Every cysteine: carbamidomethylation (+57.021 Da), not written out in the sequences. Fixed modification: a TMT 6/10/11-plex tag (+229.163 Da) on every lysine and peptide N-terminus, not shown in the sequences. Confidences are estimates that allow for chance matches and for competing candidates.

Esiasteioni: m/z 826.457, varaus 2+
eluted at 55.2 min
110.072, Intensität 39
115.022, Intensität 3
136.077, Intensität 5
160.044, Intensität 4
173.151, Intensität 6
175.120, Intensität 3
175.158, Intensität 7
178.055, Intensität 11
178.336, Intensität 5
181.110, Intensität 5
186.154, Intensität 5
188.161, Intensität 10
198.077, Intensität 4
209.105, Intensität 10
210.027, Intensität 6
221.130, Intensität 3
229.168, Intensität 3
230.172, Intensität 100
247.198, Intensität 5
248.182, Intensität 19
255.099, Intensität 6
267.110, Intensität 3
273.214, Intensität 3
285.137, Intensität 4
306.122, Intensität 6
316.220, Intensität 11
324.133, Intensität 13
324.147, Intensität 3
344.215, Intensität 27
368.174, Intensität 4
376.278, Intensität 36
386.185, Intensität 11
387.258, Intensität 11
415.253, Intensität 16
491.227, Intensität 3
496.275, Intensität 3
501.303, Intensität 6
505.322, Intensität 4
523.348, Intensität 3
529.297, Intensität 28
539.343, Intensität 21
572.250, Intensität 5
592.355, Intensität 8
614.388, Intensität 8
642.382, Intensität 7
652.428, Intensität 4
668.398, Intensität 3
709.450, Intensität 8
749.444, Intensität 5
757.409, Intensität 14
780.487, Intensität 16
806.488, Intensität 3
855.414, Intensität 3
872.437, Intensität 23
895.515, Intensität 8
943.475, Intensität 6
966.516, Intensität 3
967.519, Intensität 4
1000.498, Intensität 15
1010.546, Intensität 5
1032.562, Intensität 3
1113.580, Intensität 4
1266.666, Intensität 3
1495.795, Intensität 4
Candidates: {"NANIDDAGIYK": "99%"}
Molecular formula: C67[13C]8H120N16[15N]2O23 | Theoretical neutral mass: 1650.8983 Da | Share of listed intensity explained: 60% | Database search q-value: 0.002 | Observed mass: 1650.899 Da | Cleavage: one end was not made by the enzyme | Order taken from the database: none
Peak labels:
110.072, Intensität 39 = ?
115.022, Intensität 3 = ?
136.077, Intensität 5 = immonium Y
160.044, Intensität 4 = ?
173.151, Intensität 6 = ?
175.120, Intensität 3 = ?
175.158, Intensität 7 = ?
178.055, Intensität 11 = ?
178.336, Intensität 5 = ?
181.110, Intensität 5 = ?
186.154, Intensität 5 = ?
188.161, Intensität 10 = ?
198.077, Intensität 4 = ?
209.105, Intensität 10 = ?
210.027, Intensität 6 = ?
221.130, Intensität 3 = ?
229.168, Intensität 3 = ?
230.172, Intensität 100 = tag ion
247.198, Intensität 5 = ?
248.182, Intensität 19 = ?
255.099, Intensität 6 = ?
267.110, Intensität 3 = ?
273.214, Intensität 3 = ?
285.137, Intensität 4 = ?
306.122, Intensität 6 = ?
316.220, Intensität 11 = a1+
324.133, Intensität 13 = ?
324.147, Intensität 3 = ?
344.215, Intensität 27 = b1+
368.174, Intensität 4 = ?
376.278, Intensität 36 = y1+
386.185, Intensität 11 = ?
387.258, Intensität 11 = a2+
415.253, Intensität 16 = b2+
491.227, Intensität 3 = ?
496.275, Intensität 3 = ?
501.303, Intensität 6 = a3+
505.322, Intensität 4 = ?
523.348, Intensität 3 = ?
529.297, Intensität 28 = b3+
539.343, Intensität 21 = y2+
572.250, Intensität 5 = ?
592.355, Intensität 8 = ?
614.388, Intensität 8 = a4+
642.382, Intensität 7 = b4+
652.428, Intensität 4 = y3+
668.398, Intensität 3 = ?
709.450, Intensität 8 = y4+
749.444, Intensität 5 = ?
757.409, Intensität 14 = b5+
780.487, Intensität 16 = y5+
806.488, Intensität 3 = ?
855.414, Intensität 3 = b6-NH3+
872.437, Intensität 23 = b6+
895.515, Intensität 8 = y6+
943.475, Intensität 6 = b7+
966.516, Intensität 3 = ?
967.519, Intensität 4 = ?
1000.498, Intensität 15 = b8+
1010.546, Intensität 5 = y7+
1032.562, Intensität 3 = ?
1113.580, Intensität 4 = b9+
1266.666, Intensität 3 = ?
1495.795, Intensität 4 = ?

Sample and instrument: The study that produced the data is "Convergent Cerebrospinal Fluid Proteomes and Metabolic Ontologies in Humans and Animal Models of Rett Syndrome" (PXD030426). Species listed for the study: Homo sapiens and Rattus norvegicus. The study compares proteomes of wild type and Mecp2 knockout rat cortex, hippocampus and cerebrospinal fluid at postnatal day 25, cerebrospinal fluid of Rett syndrome patients before and after recombinant IGF-1 treatment, and LUHMES neurons carrying Mecp2 knockout or disease-associated point mutations. Tissue and cell samples were TMT-labelled; cerebrospinal fluid was measured label-free. Only two TMT pooled runs are deposited here. Protease for the digest: trypsin. MS2 spectra: HCD, acquired on Orbitrap Fusion Lumos.